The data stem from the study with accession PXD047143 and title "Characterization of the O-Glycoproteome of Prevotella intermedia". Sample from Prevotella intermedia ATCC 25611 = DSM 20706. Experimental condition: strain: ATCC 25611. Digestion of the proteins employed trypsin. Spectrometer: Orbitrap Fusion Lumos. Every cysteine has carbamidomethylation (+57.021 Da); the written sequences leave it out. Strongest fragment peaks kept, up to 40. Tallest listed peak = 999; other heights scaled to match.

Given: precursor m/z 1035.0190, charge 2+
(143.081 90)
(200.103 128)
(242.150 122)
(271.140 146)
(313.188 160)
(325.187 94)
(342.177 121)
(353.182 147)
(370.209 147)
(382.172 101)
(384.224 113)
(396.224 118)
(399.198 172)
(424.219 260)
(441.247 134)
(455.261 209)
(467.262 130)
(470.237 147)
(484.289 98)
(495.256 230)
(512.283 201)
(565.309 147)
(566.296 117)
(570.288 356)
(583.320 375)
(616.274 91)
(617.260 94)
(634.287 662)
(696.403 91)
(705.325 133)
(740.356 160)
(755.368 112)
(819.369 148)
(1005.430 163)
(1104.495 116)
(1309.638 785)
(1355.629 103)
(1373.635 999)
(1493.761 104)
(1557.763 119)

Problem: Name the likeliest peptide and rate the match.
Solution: AAAQGIAIPTAVADNAPM[Oxidation]NEK
Chance of being right: 0.99

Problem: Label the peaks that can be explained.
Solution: b2 143.081, internal AQ 200.103, internal GIA 242.150, internal AAQ 271.140, b4 342.177, internal AQGI 370.209, b5-NH3 382.172, b5 399.198, a6 484.289, b6-NH3 495.256, b6 512.283, b7-H2O 565.309, b7-NH3 566.296, y5-CH4SO 570.288, b7 583.320, y5-H2O 616.274, y5-NH3 617.260, y5 634.287, b8 696.403, y6 705.325, y7-CH4SO 755.368, y7 819.369, y9 1005.430, y10 1104.495, y13-CH4SO 1309.638, y13-H2O 1355.629, y13 1373.635, y15-CH4SO 1493.761, y15 1557.763

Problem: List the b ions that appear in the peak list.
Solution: b2, b4, b5, b6, b7 and b8.

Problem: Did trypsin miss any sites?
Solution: Missed cleavages: none.